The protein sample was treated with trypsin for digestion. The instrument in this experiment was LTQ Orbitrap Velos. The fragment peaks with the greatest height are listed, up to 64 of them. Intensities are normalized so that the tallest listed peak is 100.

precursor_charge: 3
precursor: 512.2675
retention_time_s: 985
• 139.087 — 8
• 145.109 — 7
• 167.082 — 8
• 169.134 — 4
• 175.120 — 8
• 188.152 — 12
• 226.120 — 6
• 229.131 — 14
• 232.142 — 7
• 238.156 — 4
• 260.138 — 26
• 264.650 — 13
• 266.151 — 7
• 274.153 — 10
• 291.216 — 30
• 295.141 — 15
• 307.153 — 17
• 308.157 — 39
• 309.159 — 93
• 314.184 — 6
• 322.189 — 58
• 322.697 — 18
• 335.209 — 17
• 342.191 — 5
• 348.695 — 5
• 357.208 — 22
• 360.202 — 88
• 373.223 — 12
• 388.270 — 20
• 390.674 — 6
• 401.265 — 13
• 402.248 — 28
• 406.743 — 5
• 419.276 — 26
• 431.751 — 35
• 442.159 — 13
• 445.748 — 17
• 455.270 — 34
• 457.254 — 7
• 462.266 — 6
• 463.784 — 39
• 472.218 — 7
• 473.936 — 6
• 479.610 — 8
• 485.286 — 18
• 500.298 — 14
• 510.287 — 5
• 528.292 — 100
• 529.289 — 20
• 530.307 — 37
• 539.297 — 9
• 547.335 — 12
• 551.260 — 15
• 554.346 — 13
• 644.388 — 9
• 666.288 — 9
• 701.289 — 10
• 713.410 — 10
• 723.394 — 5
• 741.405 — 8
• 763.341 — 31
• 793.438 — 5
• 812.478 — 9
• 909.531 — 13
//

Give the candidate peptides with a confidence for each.
1. [iTRAQ4plex]-SQPAPVS[Phospho]PQQK[iTRAQ4plex] | confident

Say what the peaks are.
145.109: tag ion
226.120: int QP
232.142: b1
266.151: int PAP
291.216: y1
314.184: y4-NH3(2+)
322.697: y4(2+)
342.191: b2-H2O
357.208: y5-H3PO4(2+)
360.202: b2
401.265: y2-H2O
402.248: y2-NH3
406.743: y6-H3PO4(2+)
419.276: y2
455.270: y7-H3PO4(2+)
457.254: b3
479.610: parent-H3PO4(3+)
500.298: a4
528.292: b4
530.307: y3-NH3
547.335: y3
644.388: y4
713.410: y5-H3PO4
793.438: b7-H3PO4
812.478: y6-H3PO4
909.531: y7-H3PO4